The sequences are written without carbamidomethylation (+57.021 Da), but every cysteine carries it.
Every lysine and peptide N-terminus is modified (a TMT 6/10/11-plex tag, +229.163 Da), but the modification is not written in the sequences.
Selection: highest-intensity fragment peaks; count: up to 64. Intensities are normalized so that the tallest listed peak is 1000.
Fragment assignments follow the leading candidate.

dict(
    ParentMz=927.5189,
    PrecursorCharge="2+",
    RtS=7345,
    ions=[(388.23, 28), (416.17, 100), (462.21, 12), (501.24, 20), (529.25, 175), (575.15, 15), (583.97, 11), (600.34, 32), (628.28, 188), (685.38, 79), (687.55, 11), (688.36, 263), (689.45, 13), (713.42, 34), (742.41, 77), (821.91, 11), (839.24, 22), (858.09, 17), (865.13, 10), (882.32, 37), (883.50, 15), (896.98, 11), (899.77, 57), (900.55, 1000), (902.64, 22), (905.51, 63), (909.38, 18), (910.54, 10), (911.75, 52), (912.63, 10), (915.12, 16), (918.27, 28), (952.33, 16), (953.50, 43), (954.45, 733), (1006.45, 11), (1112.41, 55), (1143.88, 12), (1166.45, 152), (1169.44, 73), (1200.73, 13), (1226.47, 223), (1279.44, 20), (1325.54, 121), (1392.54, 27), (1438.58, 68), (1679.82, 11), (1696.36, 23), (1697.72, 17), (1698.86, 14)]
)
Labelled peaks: a1+ at 388.23 | b1+ at 416.17 | y4+ at 462.21 | b2+ at 529.25 | a3+ at 600.34 | b3+ at 628.28 | b4+ at 685.38 | y6+ at 688.36 | y6+ iso1 at 689.45 | b5+ at 742.41 | b6+ at 839.24 | y8-H2O+ at 882.32 | y8+ at 900.55 | parent-H2O++ at 918.27 | b7+ at 954.45 | y10+ at 1112.41 | b9+ at 1166.45 | y11+ at 1169.44 | y12+ at 1226.47 | b10+ at 1279.44 | y13+ at 1325.54 | b11+ at 1392.54 | y14+ at 1438.58 | b14+ at 1679.82
Best match: WLVGGPDPDLLSSIR
Conf.: near certain
PTMs: only the fixed ones; Theoretical neutral mass: 1853.0250 Da; Share of listed intensity explained: 86%; Taxon: Mus musculus; Observed mass: 1853.023 Da

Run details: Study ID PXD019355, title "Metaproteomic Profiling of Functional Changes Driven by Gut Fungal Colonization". Organism(s): Mus musculus. The sample: material: jejunal tissue. Protein cleavage by trypsin. MS instrument: Orbitrap Fusion Lumos | fragmentation: CID. MS2 resolution: low (0.5 m/z tolerance).